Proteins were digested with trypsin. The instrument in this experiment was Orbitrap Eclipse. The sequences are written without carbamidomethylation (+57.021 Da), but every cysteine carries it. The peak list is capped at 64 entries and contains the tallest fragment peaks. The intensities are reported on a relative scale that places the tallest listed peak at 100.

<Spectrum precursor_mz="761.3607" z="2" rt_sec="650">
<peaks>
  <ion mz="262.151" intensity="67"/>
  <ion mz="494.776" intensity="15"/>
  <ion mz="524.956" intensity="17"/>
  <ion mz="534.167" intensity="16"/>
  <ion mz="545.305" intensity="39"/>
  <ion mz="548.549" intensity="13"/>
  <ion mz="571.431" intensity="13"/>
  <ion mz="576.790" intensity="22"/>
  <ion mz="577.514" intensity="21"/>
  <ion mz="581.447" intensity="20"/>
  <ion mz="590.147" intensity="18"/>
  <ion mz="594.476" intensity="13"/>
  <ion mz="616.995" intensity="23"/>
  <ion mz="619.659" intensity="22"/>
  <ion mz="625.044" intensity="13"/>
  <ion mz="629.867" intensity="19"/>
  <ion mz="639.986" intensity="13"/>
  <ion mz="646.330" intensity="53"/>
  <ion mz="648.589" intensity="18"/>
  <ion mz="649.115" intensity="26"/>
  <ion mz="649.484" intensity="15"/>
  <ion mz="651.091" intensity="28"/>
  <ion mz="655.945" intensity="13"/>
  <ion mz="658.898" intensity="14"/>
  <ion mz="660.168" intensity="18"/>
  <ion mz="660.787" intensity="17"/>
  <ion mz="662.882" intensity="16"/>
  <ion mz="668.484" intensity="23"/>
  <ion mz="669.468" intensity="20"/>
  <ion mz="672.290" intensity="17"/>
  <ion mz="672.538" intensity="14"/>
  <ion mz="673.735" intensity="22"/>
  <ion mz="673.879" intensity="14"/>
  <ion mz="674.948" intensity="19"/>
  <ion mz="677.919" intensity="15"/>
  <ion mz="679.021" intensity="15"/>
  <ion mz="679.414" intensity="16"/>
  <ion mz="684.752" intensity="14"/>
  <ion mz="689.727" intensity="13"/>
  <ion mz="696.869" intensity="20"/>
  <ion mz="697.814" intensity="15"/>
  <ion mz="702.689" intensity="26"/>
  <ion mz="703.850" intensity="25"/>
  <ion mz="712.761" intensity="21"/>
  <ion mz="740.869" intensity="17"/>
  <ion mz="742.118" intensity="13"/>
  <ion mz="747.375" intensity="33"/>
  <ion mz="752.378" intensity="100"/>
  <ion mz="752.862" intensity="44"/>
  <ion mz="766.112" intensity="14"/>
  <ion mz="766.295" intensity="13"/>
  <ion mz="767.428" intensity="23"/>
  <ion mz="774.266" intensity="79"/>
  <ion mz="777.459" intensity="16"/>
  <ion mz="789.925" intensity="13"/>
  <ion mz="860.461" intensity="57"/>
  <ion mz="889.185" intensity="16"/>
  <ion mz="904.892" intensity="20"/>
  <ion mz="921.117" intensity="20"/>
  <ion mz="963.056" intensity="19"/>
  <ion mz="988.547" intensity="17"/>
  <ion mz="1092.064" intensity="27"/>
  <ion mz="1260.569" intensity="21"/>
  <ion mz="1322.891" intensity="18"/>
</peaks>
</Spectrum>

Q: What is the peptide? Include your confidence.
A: DDSDTKLQNKDSR 0.99

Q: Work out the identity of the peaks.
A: 262.151 is y2, 860.461 is y7, 646.330 is y11 2+, 545.305 is y9 2+, 747.375 is y6, 703.850 is y12 2+, 1260.569 is b11, 988.547 is y8, 534.167 is b5, 494.776 is y8 2+

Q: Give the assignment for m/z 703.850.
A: The signal at m/z 703.850 is annotated y12 2+: the last 12 residues (DSDTKLQNKDSR), charge 2+.